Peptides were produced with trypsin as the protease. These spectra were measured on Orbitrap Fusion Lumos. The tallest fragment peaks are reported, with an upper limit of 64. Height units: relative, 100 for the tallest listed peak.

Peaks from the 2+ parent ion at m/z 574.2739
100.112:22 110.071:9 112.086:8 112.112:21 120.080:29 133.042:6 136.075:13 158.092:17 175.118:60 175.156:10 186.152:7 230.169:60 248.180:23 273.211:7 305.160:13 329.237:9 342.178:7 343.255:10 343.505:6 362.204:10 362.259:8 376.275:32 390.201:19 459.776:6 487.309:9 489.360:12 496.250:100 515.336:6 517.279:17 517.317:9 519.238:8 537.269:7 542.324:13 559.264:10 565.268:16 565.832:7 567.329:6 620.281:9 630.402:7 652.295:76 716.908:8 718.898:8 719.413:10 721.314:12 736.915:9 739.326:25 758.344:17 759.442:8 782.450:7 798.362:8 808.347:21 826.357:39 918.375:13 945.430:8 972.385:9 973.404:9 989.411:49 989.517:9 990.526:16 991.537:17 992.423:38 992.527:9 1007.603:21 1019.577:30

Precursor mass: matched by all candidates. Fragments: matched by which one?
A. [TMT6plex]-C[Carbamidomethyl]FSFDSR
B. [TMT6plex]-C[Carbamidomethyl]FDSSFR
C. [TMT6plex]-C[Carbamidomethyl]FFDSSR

B
Per candidate, the matched b and y ions number 4 for A, 8 for B and 4 for C.

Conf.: 0.99
Annotated peaks: imm R-NH3 (112.086), imm F (120.080), imm C(cam) (133.042), y1-NH3 (158.092), y1 (175.118), intact tag (230.169), y2-NH3 (305.160), a1 (362.204), b1 (390.201), y4 (496.250), b2 (537.269), p-H2O²⁺ (565.268), b3 (652.295), b4-H2O (721.314), b4 (739.326), y6 (758.344), a5 (798.362), b5-H2O (808.347), b5 (826.357)